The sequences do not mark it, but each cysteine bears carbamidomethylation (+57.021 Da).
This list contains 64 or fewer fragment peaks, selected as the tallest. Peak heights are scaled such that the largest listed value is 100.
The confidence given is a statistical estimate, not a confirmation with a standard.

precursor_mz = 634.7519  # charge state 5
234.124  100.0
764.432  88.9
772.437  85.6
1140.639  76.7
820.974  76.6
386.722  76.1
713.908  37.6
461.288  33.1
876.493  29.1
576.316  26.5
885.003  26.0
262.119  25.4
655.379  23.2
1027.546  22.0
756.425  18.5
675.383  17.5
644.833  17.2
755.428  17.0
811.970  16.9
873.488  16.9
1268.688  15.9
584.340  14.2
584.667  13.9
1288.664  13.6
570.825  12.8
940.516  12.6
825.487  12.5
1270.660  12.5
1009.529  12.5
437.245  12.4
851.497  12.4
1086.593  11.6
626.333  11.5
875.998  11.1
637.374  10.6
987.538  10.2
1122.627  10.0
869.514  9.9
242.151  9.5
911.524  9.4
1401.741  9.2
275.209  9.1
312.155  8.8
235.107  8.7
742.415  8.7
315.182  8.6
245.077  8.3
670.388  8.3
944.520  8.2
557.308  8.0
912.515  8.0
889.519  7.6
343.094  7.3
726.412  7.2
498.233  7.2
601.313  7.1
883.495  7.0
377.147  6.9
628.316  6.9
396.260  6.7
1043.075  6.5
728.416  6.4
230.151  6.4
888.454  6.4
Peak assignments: y2 +KK at 275.209, y3 +W at 461.288, y4 +D at 576.316, y5 +V at 675.383, y6 +P at 772.437, y6++ at 386.722, y7 +T at 873.488, y7++ at 437.245, y8 +A at 944.520, y10 +PV at 1140.639, y10++ at 570.825, y13++ +GTK at 713.908, y14++ +T at 764.432, y15++ +L at 820.974, y16++ +Q at 885.003, y20+++ at 728.416, b2 +NF at 262.119, b3 +D at 377.147, b7 at 888.454, b8 +V at 987.538, b9 +V at 1086.593, b10++ +D at 601.313, b11 +S at 1288.664, b11++ at 644.833, b12 +L at 1401.741, y10-H2O at 1122.627, y14-H2O++ at 755.428, y15-H2O++ at 811.970, y16-H2O++ at 875.998, y16-NH3++ at 876.493, a2 at 234.124, internal TK at 230.151, internal LQ at 242.151, internal DE at 245.077, internal PVD at 312.155, internal WK at 315.182, internal KPVA at 396.260, internal PVDW at 498.233, internal PVDWK at 626.333
Proposed peptide: NFDEILRVVDSLQLTGTKPVATPVDWKK (prob. 0.99)
Modified residues: none; Molecular formula: C144H233N37O43; Calculated monoisotopic mass: 3168.7183 Da; Precursor mass error: +1.5 ppm; Explained intensity: 77%; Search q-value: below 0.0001; Source protein: Peroxiredoxin-6 (Prdx6, O08709); Protein positions: 156-183; Taxon: Mus musculus

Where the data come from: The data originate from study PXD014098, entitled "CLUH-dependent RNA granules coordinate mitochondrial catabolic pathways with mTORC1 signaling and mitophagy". Sampled organism(s): Mus musculus. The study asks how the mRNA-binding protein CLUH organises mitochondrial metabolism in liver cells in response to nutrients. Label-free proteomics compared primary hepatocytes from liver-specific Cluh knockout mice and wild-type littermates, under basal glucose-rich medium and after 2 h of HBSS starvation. Proteins were cut into peptides with trypsin. These are HCD spectra acquired on Q Exactive.